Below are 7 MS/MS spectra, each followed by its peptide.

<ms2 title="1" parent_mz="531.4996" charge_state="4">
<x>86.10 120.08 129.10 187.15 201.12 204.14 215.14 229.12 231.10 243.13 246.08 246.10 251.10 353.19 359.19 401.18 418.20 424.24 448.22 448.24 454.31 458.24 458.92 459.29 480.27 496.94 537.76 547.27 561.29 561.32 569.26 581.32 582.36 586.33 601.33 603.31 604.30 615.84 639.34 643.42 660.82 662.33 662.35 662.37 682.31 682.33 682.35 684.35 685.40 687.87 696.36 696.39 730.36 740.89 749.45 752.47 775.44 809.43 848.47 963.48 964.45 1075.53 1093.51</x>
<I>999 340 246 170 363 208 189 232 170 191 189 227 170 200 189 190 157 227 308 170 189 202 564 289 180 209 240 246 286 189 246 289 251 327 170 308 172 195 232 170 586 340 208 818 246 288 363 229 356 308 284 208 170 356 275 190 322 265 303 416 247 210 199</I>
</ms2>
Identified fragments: 586.33 y5+, 685.40 y6+ +V, 848.47 y7+ +Y, 963.48 y8+ +D, 603.31 y10++ +LE, 660.82 y11++ +D, 129.10 y1-H2O+, 537.76 y9-H2O++, 86.10 imm. L/I
Likeliest peptide: MNLSEEVDLEDYVARPDK - fairly confident, 90%
Formula: C90H143N23O34S | Error: -9.2 ppm | Matched intensity: 22% | Source protein: 26S proteasome regulatory subunit 6B (PSMC4, P43686)

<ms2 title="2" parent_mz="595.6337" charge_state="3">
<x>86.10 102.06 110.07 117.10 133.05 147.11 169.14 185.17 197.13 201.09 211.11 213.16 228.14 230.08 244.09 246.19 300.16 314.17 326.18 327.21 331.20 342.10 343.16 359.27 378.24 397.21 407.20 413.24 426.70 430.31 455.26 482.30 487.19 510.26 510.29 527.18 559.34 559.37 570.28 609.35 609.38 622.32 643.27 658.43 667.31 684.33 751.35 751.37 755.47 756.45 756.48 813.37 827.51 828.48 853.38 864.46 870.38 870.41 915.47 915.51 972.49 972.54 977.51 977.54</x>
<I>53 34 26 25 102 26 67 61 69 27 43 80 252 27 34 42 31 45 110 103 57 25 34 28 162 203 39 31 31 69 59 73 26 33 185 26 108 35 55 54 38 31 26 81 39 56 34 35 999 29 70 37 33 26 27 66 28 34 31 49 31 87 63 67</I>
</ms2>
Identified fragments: 147.11 y1+ +K, 246.19 y2+ +V, 359.27 y3+ +L, 430.31 y4+ +A, 559.34 y5+ +E, 658.43 y6+ +V, 755.47 y7+ +P, 378.24 y7++, 915.51 y8+ +C[Carbamidomethyl], 972.54 y9+ +G, 228.14 b2+ +VQ, 327.21 b3+ +V, 455.26 b4+ +Q, 570.28 b5+ +D, 684.33 b6+ +N, 813.37 b7+ +E, 870.41 b8+ +G, 211.11 b2-NH3+, 667.31 b6-NH3+, 853.38 b8-NH3+, 185.17 internal LV-CO, 201.09 internal EA, 213.16 internal LV, 230.08 internal DN, 244.09 internal QD, 300.16 internal VEA, 314.17 internal EAL, 326.18 internal PVE, 343.16 internal VQD, 397.21 internal PVEA, 413.24 internal VEAL, 487.19 internal QDNE, 86.10 imm. L/I, 102.06 imm. E, 133.05 imm. C(cam)
Likeliest peptide: VQVQDNEGC[Carbamidomethyl]PVEALVK - confident, 99%
Formula: C75H125N21O27S | Error: +1.0 ppm | Matched intensity: 71% | Source protein: Filamin-A (FLNA, P21333)

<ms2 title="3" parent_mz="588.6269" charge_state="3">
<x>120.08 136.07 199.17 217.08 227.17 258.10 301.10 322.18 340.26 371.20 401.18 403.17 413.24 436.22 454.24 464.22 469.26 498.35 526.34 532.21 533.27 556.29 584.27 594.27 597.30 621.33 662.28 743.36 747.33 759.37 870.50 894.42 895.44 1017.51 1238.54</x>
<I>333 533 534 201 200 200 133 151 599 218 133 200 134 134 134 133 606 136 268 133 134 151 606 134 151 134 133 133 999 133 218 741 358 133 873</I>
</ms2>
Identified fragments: 322.18 y2+ +FR, 469.26 y3+ +F, 747.33 y5+ +YD, 894.42 y6+ +F, 1238.54 y9+ +SEQ, 340.26 b3+ +IIL, 526.34 b4+ +W, 217.08 internal SE, 120.08 imm. F
Likeliest peptide: IILWSEQFYDFFR - confident, 99%
Formula: C88H118N18O21 | Error: -7.4 ppm | Matched intensity: 47% | Source protein: Calcium-binding protein 39 (CAB39, Q9Y376)

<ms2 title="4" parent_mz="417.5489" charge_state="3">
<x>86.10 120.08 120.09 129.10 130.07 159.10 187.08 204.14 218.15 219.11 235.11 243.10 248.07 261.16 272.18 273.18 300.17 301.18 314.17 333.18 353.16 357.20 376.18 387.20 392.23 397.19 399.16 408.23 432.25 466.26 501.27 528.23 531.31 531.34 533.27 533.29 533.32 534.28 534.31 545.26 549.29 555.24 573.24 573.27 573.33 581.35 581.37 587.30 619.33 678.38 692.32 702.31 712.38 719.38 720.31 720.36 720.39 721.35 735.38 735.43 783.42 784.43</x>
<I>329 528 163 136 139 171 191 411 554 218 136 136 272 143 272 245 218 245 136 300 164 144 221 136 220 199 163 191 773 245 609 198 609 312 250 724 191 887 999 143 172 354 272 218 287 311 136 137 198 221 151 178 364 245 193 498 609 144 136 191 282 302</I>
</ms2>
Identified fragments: 218.15 y2+ +AK, 333.18 y3+ +D, 432.25 y4+ +V, 531.31 y5+ +V, 678.38 y6+ +F, 720.31 b7+, 129.10 y1-H2O+, 555.24 b6-H2O+, 702.31 b7-H2O+, 120.08 imm. F
Likeliest peptide: TGEEVGFVVDAK - fairly confident, 90%
Formula: C55H87N13O20 | Error: +4.7 ppm | Matched intensity: 21% | Source protein: Filamin-B (FLNB, O75369)

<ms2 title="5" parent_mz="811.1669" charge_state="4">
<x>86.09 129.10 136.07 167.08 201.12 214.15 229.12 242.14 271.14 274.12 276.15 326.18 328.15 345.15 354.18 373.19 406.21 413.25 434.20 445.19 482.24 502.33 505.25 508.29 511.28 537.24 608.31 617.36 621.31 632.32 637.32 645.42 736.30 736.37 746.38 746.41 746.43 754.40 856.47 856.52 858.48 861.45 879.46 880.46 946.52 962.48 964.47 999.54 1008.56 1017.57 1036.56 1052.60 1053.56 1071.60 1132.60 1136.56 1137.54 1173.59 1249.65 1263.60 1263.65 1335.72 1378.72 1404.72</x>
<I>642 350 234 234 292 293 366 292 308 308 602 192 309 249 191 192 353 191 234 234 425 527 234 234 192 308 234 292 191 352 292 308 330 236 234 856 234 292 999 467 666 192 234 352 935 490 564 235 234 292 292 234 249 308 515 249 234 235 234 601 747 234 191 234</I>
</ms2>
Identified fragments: 502.33 y4+, 617.36 y5+ +D, 746.41 y6+ +E, 946.52 y8+ +SL, 1017.57 y9+ +A, 1132.60 y10+ +D, 999.54 y18++, 1404.72 y27++, 271.14 b4+, 434.20 b5+ +Y, 505.25 b6+ +A, 736.30 b8+ +AC[Carbamidomethyl], 962.48 b10+ +LL, 736.37 b16++, 406.21 a5+, 354.18 internal PGAGA, 445.19 internal SLED
Likeliest peptide: AAAGYAAC[Carbamidomethyl]LLPGAGARPEVEALDASLEDLLTR - fairly confident, 90%
Formula: C140H229N39O47S | Error: -2.0 ppm | Matched intensity: 29% | Source protein: Biogenesis of lysosome-related organelles complex 1 subunit 4 (BLOC1S4, Q9NUP1)

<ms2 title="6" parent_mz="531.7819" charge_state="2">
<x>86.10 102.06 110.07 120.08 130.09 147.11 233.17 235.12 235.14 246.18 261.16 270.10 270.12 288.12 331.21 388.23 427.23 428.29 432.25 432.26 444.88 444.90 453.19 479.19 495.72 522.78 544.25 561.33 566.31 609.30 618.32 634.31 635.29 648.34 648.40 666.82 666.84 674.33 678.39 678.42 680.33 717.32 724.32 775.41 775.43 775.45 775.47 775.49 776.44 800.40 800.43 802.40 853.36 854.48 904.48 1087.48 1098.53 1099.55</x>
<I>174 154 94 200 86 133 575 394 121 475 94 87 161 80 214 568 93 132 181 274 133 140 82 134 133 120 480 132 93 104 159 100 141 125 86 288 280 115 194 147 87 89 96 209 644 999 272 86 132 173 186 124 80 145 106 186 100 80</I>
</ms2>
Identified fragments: 331.21 y3+ +GVR, 432.25 y4+ +T, 678.39 y6+ +FV, 775.45 y7+ +P, 388.23 y7++, 904.48 y8+ +E, 288.12 b3+ +GTE, 522.78 precursor-H2O++
Likeliest peptide: GTEPFVTGVR - confident, 99%
Formula: C47H75N13O15 | Error: -1.2 ppm | Matched intensity: 22% | Source protein: Protein transport protein Sec24C (SEC24C, P53992)

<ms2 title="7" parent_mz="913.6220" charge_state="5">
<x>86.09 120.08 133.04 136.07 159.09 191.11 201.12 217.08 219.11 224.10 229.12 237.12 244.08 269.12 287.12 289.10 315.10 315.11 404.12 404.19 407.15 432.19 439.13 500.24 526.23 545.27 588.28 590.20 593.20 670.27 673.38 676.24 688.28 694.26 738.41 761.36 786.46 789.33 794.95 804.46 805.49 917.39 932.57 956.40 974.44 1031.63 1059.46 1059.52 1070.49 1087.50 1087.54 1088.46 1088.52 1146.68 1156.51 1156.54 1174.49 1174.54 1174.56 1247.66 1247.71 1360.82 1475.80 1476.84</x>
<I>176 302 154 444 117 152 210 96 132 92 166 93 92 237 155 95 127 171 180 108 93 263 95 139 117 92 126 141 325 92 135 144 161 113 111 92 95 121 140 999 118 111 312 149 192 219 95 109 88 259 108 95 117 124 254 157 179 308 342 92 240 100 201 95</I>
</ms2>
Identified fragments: 804.46 y7+, 932.57 y8+ +K, 1031.63 y9+ +V, 1247.71 y11+ +TD, 1475.80 y13+ +DI, 738.41 y13++, 794.95 y14++ +I, 688.28 b6+, 789.33 b7+ +T, 917.39 b8+ +Q, 1087.50 b10+ +GL, 1174.54 b11+ +S, 670.27 b6-H2O+, 956.40 b9-H2O+, 1070.49 b10-NH3+, 1156.51 b11-H2O+, 315.11 internal PGC[Carbamidomethyl], 407.15 internal YGAD, 432.19 internal PGNY, 439.13 internal C[Carbamidomethyl]YD, 545.27 internal PGNYI, 590.20 internal DC[Carbamidomethyl]QW, 593.20 internal PGC[Carbamidomethyl]YD, 159.09 imm. W
Likeliest peptide: FAC[Carbamidomethyl]TAHTQGLSPGC[Carbamidomethyl]YDTYGADIDC[Carbamidomethyl]QWIDITDVKPGNYILK - fairly confident, 90%
Formula: C201H299N51O65S3 | Error: -1.9 ppm | Matched intensity: 46% | Source protein: Protein-lysine 6-oxidase (LOX, P28300)

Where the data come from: The sample was obtained from Homo sapiens. Deep one-shot shotgun proteome profiling of an adult human dermal fibroblast cell line using a two-meter monolithic silica C18 capillary column without prefractionation. Triplicate measurements were merged to build a customised protein database for a project on iPS cells. Cleaved with trypsin. The mass spectrometer used for acquisition was TripleTOF 5600.